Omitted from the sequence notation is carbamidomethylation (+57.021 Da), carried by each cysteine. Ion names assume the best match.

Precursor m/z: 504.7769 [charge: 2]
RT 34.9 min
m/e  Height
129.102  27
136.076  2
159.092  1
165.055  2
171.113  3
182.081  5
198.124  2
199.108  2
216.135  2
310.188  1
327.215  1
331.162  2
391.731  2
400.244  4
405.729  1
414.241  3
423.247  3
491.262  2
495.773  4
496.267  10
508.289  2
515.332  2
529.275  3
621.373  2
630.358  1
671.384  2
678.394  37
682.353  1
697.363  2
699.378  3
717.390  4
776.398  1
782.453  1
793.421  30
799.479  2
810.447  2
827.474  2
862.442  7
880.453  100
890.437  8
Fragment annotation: 182.081 is y1, 508.289 is y4, 621.373 is y5, 678.394 is y6, 793.421 is y7, 880.453 is y8, 216.135 is b2, 331.162 is b3, 827.474 is b8, 414.241 is b8(2+), 491.262 is y4-NH3, 776.398 is y7-NH3, 862.442 is y8-H2O, 198.124 is b2-H2O, 199.108 is b2-NH3, 697.363 is b7-NH3, 810.447 is b8-NH3, 405.729 is b8-NH3(2+), 799.479 is a8, 495.773 is p-H2O(2+), 496.267 is p-NH3(2+), 171.113 is int(GL), 327.215 is int(GLR), 136.076 is immonium Y
Top hit: KSDGLRGLY (confidence 0.50); alternatively KSDGIRGLY (confidence 0.50)
I/L variants: identical fragment masses.

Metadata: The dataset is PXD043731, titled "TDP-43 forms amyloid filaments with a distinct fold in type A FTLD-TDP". In terms of species, the sample is from Homo sapiens. Digested with chymotrypsin. Instrument: Orbitrap Eclipse, HCD.